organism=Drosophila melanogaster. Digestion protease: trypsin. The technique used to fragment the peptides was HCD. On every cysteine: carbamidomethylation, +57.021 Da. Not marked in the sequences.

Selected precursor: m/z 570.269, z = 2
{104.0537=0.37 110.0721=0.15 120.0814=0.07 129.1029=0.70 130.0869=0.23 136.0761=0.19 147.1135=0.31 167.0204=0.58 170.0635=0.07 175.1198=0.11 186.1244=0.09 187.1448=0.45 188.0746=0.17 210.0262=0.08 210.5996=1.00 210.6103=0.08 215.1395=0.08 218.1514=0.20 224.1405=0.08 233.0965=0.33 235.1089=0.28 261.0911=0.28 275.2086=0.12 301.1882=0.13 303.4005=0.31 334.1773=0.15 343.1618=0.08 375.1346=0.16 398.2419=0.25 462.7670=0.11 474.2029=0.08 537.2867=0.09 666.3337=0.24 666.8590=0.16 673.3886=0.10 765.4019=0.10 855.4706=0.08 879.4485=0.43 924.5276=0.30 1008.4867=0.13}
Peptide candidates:
1) MENVEMMKK, probability 99%
Chemical formula: C46H82N12O15S3; Monoisotopic mass: 1138.5185 Da; Intensity explained: 41%; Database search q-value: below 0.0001; Protein match: Fat body protein 2 (Fbp2, P54398)
Assignments:
147.1135 → y1
275.2086 → y2
537.2867 → y4
666.3337 → y5
765.4019 → y6
879.4485 → y7
1008.4867 → y8
261.0911 → b2
375.1346 → b3
474.2029 → b4
129.1029 → y1-H2O
130.0869 → y1-NH3
233.0965 → a2
343.1618 → int ENV
104.0537 → imm(M)